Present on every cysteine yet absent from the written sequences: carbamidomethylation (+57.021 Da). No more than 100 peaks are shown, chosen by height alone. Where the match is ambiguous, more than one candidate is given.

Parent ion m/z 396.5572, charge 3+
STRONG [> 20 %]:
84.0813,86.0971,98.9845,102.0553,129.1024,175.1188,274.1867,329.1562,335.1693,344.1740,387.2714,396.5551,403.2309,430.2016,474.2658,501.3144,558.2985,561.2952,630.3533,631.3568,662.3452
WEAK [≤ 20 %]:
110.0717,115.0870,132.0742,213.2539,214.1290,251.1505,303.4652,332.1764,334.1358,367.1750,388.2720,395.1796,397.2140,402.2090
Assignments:
- 175.1188: y1 +R
- 274.1867: y2 +V
- 387.2714: y3 +L
- 501.3144: y4 +N
- 630.3533: y5 +E
- 214.1290: b2 +GR
- 329.1562: b3 +D
- 430.2016: b4 +T
- 558.2985: b5 +K
- 344.1740: b6 2+ +E
- 335.1693: b6-H2O 2+
- 402.2090: a4
- 396.5551: prec 3+
- 84.0813: imm(K-NH3)
- 86.0971: imm(L/I)
- 102.0553: imm(E)
- 388.2720: y3 iso1
- 631.3568: y5 iso1
Putative peptide: GRDTKENLVR - probable
Mods: none
Formula: C48H86N18O17
Calculated mass: 1186.6418 Da
Precursor mass error: +6.7 ppm
Cleavages seen: 8 of 9
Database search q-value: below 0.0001
Protein match: Acetyl-coenzyme A carboxylase carboxyl transferase subunit alpha (accA, A0ABM5LZV7)
Stretches of unproven order: G1-R2

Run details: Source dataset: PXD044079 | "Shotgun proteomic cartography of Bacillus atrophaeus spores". The biological source of the sample is Bacillus atrophaeus ATCC 9372. The sample: strain: ATCC 9372; material: spores; extract: SDS-PAGE single band, trypsin digest. Protein digestion was performed with trypsin. The instrument was Q Exactive HF.